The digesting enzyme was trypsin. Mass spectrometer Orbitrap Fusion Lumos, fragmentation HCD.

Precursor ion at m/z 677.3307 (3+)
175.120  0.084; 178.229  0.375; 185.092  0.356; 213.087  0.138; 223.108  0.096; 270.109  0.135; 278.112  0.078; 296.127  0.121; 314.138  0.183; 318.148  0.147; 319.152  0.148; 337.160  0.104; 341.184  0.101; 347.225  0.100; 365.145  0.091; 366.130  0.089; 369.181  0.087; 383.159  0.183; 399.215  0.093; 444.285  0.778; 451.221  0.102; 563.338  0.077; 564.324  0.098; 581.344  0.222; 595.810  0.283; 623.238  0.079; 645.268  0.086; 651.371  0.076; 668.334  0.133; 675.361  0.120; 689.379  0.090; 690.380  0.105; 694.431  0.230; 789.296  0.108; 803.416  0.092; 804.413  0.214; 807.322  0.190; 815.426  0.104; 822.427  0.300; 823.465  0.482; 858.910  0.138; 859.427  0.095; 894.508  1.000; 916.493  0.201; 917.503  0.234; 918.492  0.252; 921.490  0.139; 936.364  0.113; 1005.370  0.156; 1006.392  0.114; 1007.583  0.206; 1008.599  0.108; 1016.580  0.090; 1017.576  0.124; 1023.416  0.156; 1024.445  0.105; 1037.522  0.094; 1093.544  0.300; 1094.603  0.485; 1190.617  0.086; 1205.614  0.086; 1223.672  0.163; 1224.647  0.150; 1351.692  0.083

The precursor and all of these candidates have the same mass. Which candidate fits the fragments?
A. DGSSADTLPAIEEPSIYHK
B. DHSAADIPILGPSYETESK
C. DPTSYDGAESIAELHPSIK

C

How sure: 99%
Fragment assignments:
185.092	a2
213.087	b2
296.127	b3-H2O
314.138	b3
347.225	y3
366.130	int(SYD)
383.159	b4-H2O
444.285	y4
563.338	y5-H2O
564.324	y5-NH3
581.344	y5
694.431	y6
789.296	b8-H2O
807.322	b8
815.426	y15++
823.465	y7
894.508	y8
936.364	b9
1005.370	b10-H2O
1007.583	y9
1094.603	y10
1223.672	y11